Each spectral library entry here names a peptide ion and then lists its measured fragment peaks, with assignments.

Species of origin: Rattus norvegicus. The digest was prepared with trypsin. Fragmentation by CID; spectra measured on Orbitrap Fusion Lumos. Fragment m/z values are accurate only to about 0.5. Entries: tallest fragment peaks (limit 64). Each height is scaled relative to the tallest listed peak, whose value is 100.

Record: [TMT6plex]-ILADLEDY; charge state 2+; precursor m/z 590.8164
182.1	9	y(1)
216.1	1	?
227.1	2	?
237.0	2	?
245.0	6	?
251.1	4	?
261.1	2	?
262.1	2	?
279.1	4	y(2)-H2O
297.1	37	y(2)
343.2	7	b(1)
358.2	4	?
376.3	1	?
378.3	7	?
408.1	6	y(3)-H2O
426.1	9	y(3)
428.9	1	?
442.7	24	?
456.3	7	b(2)
473.1	4	?
482.3	1	?
491.3	4	?
500.3	23	?
500.9	1	?
526.2	2	?
527.4	10	b(3)
528.3	1	b(3) isotope
534.2	2	?
537.4	1	?
539.2	3	y(4)
541.1	2	?
544.3	2	?
545.6	2	?
546.3	3	?
547.9	2	?
549.0	2	?
555.2	4	?
558.1	1	?
559.2	1	?
567.8	5	?
568.8	2	?
569.6	1	?
572.7	4	?
573.4	4	?
576.3	1	?
578.4	1	?
581.0	1	?
581.8	30	precursor-H2O++
582.5	3	?
642.4	12	b(4)
643.2	1	b(4) isotope
654.2	5	y(5)
657.3	2	?
725.3	3	y(6)
755.5	40	b(5)
756.5	1	b(5) isotope
838.4	3	y(7)
883.6	2	?
884.6	100	b(6)
885.6	2	b(6) isotope
981.5	3	b(7)-H2O
999.6	87	b(7)
1000.7	4	b(7) isotope
ID confidence: confident